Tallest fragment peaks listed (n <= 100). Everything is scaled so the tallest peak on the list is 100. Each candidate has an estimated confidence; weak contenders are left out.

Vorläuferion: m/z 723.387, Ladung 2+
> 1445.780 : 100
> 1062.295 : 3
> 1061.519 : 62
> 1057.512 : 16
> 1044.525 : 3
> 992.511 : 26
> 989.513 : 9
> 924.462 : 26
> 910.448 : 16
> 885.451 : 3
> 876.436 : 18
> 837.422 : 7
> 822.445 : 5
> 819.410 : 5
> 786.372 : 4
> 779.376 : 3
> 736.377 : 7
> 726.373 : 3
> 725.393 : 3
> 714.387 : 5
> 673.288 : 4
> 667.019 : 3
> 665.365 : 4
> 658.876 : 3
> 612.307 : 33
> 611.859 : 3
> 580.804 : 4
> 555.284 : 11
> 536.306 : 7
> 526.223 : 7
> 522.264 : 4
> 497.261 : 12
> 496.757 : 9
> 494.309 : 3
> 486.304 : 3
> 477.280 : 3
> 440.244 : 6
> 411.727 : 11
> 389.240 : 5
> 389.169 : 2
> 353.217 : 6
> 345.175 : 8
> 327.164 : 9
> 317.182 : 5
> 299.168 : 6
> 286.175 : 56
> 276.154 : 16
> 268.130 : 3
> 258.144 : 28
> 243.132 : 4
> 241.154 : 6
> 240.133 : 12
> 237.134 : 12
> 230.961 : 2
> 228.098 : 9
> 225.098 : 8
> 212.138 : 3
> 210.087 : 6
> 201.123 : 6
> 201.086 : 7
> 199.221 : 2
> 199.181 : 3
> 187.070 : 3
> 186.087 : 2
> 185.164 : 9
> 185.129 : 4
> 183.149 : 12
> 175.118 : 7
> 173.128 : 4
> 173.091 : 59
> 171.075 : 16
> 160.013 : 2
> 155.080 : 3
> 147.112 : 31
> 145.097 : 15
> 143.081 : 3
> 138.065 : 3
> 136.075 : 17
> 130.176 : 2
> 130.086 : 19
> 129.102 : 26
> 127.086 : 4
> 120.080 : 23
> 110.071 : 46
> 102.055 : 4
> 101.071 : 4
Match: TALVHSTAEFIEK 99%
PTMs: none
Elemental formula: C65H104N16O21
Monoisotopic mass: 1444.7562 Da
Intensity explained: 53%
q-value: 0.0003
Stretches of unproven order: T1-A2, A8-E9
Explained peaks: y1 147.112, y2 276.154, y3 389.240, y4 536.306, y6 736.377, y7 837.422, y8 924.462, y9 1061.519, y10++ 580.804, b2 173.091, b3 286.175, b9 910.448, b10 1057.512, y1-H2O 129.102, y1-NH3 130.086, y2-H2O 258.144, y7-H2O 819.410, y9-H2O++ 522.264, b2-H2O 155.080, a2 145.097, parent-H2O++ 714.387, AL internal 185.129, AE internal 201.086, HS internal 225.098, VH internal 237.134, IE internal 243.132, E immonium 102.055, H immonium 110.071, F immonium 120.080

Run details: Proteolytic enzyme: trypsin. The experiment used Q Exactive as its mass spectrometer. The peak lists were processed by MaxQuant, which moves fragments of known charge to their 1+ m/z.